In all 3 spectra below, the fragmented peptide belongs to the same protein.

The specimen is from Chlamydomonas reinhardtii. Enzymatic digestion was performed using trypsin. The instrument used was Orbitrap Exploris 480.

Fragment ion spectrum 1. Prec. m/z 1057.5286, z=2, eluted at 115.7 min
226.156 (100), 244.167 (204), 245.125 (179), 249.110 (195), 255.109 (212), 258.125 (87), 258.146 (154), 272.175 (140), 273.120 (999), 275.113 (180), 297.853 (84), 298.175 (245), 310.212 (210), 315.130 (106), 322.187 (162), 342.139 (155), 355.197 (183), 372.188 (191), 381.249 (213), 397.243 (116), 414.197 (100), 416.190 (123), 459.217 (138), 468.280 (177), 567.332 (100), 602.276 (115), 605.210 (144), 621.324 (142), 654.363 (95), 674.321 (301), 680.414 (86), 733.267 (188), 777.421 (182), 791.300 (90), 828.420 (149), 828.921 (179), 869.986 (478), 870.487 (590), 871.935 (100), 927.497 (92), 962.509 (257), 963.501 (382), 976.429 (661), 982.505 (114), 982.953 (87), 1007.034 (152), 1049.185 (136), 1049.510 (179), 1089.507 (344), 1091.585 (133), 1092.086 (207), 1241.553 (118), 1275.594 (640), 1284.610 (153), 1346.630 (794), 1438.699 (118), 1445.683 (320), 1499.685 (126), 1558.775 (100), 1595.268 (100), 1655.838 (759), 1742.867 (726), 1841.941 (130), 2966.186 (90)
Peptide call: NSAVSPLVAWIYYQPKYD - 0.90
What each peak is:
226.156 100 int. PK
244.167 204 ?
245.125 179 a3
249.110 195 ?
255.109 212 b3-18
258.125 87 ?
258.146 154 ?
272.175 140 ?
273.120 999 b3
275.113 180 ?
297.853 84 ?
298.175 245 int. SPL
310.212 210 int. PLV
315.130 106 ?
322.187 162 ?
342.139 155 ?
355.197 183 int. AVSP
372.188 191 b4
381.249 213 int. PLVA
397.243 116 int. VSPL
414.197 100 ?
416.190 123 ?
459.217 138 b5
468.280 177 ?
567.332 100 ?
602.276 115 ?
605.210 144 ?
621.324 142 ?
654.363 95 ?
674.321 301 ?
680.414 86 ?
733.267 188 ?
777.421 182 ?
791.300 90 ?
828.420 149 y13^2
828.921 179 y13^2+i
869.986 478 ?
870.487 590 ?
871.935 100 y14^2
927.497 92 ?
962.509 257 ?
963.501 382 ?
976.429 661 y7
982.505 114 b17-17^2
982.953 87 ?
1007.034 152 ?
1049.185 136 ?
1049.510 179 ?
1089.507 344 y8
1091.585 133 ?
1092.086 207 ?
1241.553 118 ?
1275.594 640 y9
1284.610 153 ?
1346.630 794 y10
1438.699 118 ?
1445.683 320 y11
1499.685 126 ?
1558.775 100 y12
1595.268 100 ?
1655.838 759 y13
1742.867 726 y14
1841.941 130 y15
2966.186 90 ?

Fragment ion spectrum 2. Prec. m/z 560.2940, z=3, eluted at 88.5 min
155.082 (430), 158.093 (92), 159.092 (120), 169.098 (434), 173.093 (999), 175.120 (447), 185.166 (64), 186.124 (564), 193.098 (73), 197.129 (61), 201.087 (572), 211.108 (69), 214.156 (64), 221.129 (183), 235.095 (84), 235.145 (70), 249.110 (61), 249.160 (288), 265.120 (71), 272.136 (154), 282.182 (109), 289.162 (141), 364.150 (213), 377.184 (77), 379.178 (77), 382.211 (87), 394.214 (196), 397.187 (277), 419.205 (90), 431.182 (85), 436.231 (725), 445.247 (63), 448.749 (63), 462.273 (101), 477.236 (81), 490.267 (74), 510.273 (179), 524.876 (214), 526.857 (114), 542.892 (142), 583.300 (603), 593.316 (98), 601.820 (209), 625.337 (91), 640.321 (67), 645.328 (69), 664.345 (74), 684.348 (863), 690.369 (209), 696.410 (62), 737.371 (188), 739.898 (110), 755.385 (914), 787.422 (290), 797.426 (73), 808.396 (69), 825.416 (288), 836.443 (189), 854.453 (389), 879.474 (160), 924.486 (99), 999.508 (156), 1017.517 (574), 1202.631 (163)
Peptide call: AEYIK(+57.02)YVATFFNR - 0.90
What each peak is:
155.082 430 ?
158.093 92 y1-17
159.092 120 ?
169.098 434 ?
173.093 999 a2
175.120 447 y1
185.166 64 ?
186.124 564 ?
193.098 73 ?
197.129 61 ?
201.087 572 b2
211.108 69 ?
214.156 64 ?
221.129 183 ?
235.095 84 ?
235.145 70 ?
249.110 61 ?
249.160 288 ?
265.120 71 ?
272.136 154 y2-17
282.182 109 ?
289.162 141 y2
364.150 213 b3
377.184 77 ?
379.178 77 ?
382.211 87 ?
394.214 196 ?
397.187 277 ?
419.205 90 y3-17
431.182 85 ?
436.231 725 y3
445.247 63 ?
448.749 63 ?
462.273 101 int. YIK(+57.02)
477.236 81 b4
490.267 74 ?
510.273 179 ?
524.876 214 ?
526.857 114 ?
542.892 142 ?
583.300 603 y4
593.316 98 ?
601.820 209 y9^2
625.337 91 int. YIK(+57.02)Y
640.321 67 ?
645.328 69 b5-17
664.345 74 ?
684.348 863 y5
690.369 209 ?
696.410 62 ?
737.371 188 y6-18
739.898 110 y11^2
755.385 914 y6
787.422 290 ?
797.426 73 a6
808.396 69 b6-17
825.416 288 b6
836.443 189 y7-18
854.453 389 y7
879.474 160 ?
924.486 99 b7
999.508 156 y8-18
1017.517 574 y8
1202.631 163 y9

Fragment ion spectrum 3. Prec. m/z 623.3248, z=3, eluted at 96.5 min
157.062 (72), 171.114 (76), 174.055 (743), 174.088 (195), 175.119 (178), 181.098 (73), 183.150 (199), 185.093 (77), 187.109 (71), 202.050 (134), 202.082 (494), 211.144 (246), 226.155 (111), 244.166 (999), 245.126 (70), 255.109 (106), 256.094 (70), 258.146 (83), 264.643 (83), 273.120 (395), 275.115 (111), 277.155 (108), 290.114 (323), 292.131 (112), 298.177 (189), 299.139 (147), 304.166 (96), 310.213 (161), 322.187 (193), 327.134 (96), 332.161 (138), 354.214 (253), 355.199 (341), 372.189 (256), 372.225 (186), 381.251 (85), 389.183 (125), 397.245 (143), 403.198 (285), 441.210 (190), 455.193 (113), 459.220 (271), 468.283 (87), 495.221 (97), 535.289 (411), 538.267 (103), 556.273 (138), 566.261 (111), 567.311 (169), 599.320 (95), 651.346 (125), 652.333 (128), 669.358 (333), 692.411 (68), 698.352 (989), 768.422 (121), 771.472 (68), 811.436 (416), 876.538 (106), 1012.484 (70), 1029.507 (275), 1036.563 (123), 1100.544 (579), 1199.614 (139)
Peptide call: NSAVSPLVAW(+31.99)IYYQPK - 0.90
What each peak is:
157.062 72 ?
171.114 76 int. AV
174.055 743 ?
174.088 195 a2
175.119 178 ?
181.098 73 ?
183.150 199 int. PL-28
185.093 77 int. SP
187.109 71 int. VS
202.050 134 ?
202.082 494 b2
211.144 246 int. PL
226.155 111 y2-18
244.166 999 y2
245.126 70 a3
255.109 106 b3-18
256.094 70 b3-17
258.146 83 int. SAV
264.643 83 ?
273.120 395 b3
275.115 111 ?
277.155 108 int. IY
290.114 323 int. AW(+31.99)
292.131 112 int. YQ
298.177 189 int. SPL
299.139 147 int. YY-28
304.166 96 int. W(+31.99)I-28
310.213 161 int. PLV
322.187 193 ?
327.134 96 int. YY
332.161 138 int. W(+31.99)I
354.214 253 y3-18
355.199 341 y3-17
372.189 256 b4
372.225 186 y3
381.251 85 int. PLVA
389.183 125 int. VAW(+31.99)
397.245 143 int. VSPL
403.198 285 int. AW(+31.99)I
441.210 190 b5-18
455.193 113 int. YYQ
459.220 271 b5
468.283 87 ?
495.221 97 int. W(+31.99)IY
535.289 411 y4
538.267 103 b6-18
556.273 138 b6
566.261 111 int. AW(+31.99)IY
567.311 169 ?
599.320 95 int. PLVAW(+31.99)
651.346 125 b7-18
652.333 128 b7-17
669.358 333 b7
692.411 68 ?
698.352 989 y5
768.422 121 b8
771.472 68 ?
811.436 416 y6
876.538 106 ?
1012.484 70 y7-17
1029.507 275 y7
1036.563 123 ?
1100.544 579 y8
1199.614 139 y9

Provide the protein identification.
Flagellar associated protein (CHLRE_02g081050v5, A0A2K3E0J7).

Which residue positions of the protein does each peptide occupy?
AEYIKYVATFFNR (205-217), NSAVSPLVAWIYYQPK (246-261), NSAVSPLVAWIYYQPKYD (246-263).

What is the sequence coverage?
31 of 529 residues; coverage 6%.